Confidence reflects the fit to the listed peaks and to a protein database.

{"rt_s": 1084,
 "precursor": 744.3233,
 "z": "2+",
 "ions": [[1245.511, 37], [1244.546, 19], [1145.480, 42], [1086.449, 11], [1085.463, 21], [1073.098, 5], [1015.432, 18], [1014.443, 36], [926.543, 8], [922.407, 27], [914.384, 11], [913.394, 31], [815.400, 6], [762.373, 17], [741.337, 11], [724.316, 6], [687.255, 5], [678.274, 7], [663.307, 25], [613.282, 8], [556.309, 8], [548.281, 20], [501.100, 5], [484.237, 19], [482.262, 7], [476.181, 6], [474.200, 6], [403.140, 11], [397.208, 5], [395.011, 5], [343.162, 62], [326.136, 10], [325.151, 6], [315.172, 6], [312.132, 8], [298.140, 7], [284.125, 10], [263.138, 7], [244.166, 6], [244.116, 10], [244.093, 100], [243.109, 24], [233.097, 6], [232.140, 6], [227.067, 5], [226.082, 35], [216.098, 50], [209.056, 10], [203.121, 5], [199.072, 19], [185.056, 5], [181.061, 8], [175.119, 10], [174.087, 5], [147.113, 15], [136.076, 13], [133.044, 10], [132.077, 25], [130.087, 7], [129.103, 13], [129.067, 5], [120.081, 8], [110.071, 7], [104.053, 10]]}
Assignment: NEVMTGDQESSYK [0.99]
Mods: none; Molecular formula: C60H94N16O26S; Calculated mass: 1486.6246 Da; Explained intensity: 53%; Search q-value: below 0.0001
Identified fragments: 104.053 is imm(M); 129.103 is y1-H2O; 130.087 is y1-NH3; 136.076 is imm(Y); 147.113 is y1; 216.098 is a2; 226.082 is b2-H2O; 227.067 is b2-NH3; 233.097 is internal MT; 244.093 is b2; 315.172 is a3; 325.151 is b3-H2O; 326.136 is b3-NH3; 343.162 is b3; 397.208 is y3; 474.200 is b4; 484.237 is y4; 613.282 is y5; 724.316 is y6-NH3; 741.337 is y6; 913.394 is y8; 1014.443 is y9; 1145.480 is y10; 1244.546 is y11

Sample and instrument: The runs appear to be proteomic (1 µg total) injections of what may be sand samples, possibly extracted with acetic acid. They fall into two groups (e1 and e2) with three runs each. enzyme=trypsin. Method used for fragmentation: HCD.